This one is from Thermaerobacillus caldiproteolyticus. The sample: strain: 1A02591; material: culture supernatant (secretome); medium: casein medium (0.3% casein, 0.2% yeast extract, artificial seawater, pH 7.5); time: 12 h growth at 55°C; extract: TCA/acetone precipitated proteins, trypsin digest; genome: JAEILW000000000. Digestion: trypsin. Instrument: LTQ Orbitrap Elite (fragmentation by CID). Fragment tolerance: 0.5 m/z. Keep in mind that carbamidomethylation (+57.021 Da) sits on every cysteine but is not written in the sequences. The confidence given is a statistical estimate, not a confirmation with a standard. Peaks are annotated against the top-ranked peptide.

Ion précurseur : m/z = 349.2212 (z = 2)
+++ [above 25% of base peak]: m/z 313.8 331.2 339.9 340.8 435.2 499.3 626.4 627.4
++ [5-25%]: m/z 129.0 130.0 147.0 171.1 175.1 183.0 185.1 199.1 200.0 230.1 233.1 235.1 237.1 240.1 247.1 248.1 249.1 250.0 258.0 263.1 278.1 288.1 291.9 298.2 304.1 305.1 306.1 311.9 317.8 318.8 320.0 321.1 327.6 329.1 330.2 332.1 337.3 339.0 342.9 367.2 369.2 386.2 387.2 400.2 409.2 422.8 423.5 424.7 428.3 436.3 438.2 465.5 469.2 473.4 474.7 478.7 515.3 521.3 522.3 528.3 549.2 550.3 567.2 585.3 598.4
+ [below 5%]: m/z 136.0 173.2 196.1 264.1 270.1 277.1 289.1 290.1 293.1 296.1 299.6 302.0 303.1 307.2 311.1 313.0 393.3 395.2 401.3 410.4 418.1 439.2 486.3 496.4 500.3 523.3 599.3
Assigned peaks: 171.1 a(2), 175.1 y(1), 199.1 b(2), 298.2 b(3), 329.1 y(3), 339.9 parent-H2O²⁺, 369.2 b(4), 400.2 y(4), 401.3 y(4) 13C, 499.3 y(5), 500.3 y(5) 13C, 598.4 y(6)
ID: VVVAGPR (probable)
PTMs: none | Elemental formula: C31H56N10O8 | Calculated monoisotopic mass: 696.4283 Da | Precursor error: -0.6 ppm | Bonds covered: 5 of 6 | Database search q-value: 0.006 | Protein: 4-hydroxy-tetrahydrodipicolinate reductase (dapB, A0A7V9Z6Y3) | Position in protein: 6-12 | Protein's organism: Thermaerobacillus caldiproteolyticus | Measured neutral mass: 696.428 Da